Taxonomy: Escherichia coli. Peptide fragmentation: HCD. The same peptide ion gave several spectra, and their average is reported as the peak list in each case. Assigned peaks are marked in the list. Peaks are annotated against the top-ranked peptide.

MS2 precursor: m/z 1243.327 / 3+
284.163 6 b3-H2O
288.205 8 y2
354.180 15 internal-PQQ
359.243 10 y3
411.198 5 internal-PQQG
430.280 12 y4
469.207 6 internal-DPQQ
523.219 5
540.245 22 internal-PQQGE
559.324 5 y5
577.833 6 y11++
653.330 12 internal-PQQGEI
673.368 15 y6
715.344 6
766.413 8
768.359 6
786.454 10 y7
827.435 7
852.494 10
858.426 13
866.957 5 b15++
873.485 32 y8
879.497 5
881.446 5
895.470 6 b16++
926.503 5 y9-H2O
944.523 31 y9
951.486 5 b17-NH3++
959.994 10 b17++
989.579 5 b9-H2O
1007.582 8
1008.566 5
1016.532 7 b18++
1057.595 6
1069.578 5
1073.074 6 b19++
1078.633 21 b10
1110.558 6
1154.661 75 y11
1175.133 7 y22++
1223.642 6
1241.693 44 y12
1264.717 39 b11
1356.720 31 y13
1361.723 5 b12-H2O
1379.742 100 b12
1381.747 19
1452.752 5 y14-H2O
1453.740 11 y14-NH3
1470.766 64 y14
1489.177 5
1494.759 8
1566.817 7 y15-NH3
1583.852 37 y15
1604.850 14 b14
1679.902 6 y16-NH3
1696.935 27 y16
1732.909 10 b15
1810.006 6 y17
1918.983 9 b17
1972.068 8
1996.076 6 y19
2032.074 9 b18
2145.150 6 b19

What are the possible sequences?
STLLQLLTHAWDPQQGEILLNDSPIASLNEAALR - almost certain, 99%

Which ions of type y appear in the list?
y2, y3, y4, y5, y6, y7, y8, y9, y11, y12, y13, y14, y15, y16, y17, y19 and y22.

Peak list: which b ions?
b10, b11, b12, b14, b15, b16, b17, b18 and b19.